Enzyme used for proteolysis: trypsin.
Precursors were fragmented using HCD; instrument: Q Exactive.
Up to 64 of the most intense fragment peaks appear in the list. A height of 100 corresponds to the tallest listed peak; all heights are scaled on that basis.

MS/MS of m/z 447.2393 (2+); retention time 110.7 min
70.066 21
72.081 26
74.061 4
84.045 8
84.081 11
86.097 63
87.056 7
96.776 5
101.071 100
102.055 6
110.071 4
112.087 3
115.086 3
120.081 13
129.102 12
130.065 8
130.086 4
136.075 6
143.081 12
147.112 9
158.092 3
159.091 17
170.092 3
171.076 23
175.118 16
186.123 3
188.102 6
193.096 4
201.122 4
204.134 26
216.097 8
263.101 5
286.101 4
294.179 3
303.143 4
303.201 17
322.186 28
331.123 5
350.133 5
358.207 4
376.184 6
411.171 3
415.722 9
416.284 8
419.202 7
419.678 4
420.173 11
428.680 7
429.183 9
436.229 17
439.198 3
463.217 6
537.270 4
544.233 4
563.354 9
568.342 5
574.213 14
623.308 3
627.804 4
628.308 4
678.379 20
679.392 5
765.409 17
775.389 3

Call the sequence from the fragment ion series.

Precursor m/z 447.2393 at 2+ works out to 892.464 Da neutral mass.

The y ions, taken from the C-terminus, build up from water plus a proton (19.018):
y1 147.112: +128.094 = K
y2 204.134: +57.022 = G
y3 303.201: +99.067 = V
y4 416.284: +113.083 = L/I
y5 563.354: +147.070 = F
y6 678.379: +115.025 = D
y7 765.409: +87.030 = S
From the end of the y ladder to the whole peptide (MH+): 128.06 = A with the terminal +57.02

b ions: N-terminus first, starting mass one proton (1.007):
b2 216.097: +215.090 = possibly N + T, or Q + S
b3 331.123: +115.026 = D

Matched to [+57.0215]-ASDFLVGK, 892.465 Da calc. Note that the steps do not separate L from I.

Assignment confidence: high
Peak labels:
- 72.081: imm. V
- 84.081: imm. K-NH3
- 86.097: imm. L/I
- 101.071: a1
- 120.081: imm. F
- 129.102: y1-H2O
- 130.086: y1-NH3
- 147.112: y1
- 186.123: y2-H2O
- 188.102: a2
- 204.134: y2
- 216.097: b2
- 263.101: internal-DF
- 303.201: y3
- 331.123: b3
- 350.133: internal-SDF
- 376.184: internal-DFL
- 416.284: y4
- 463.217: internal-SDFL
- 563.354: y5
- 678.379: y6
- 765.409: y7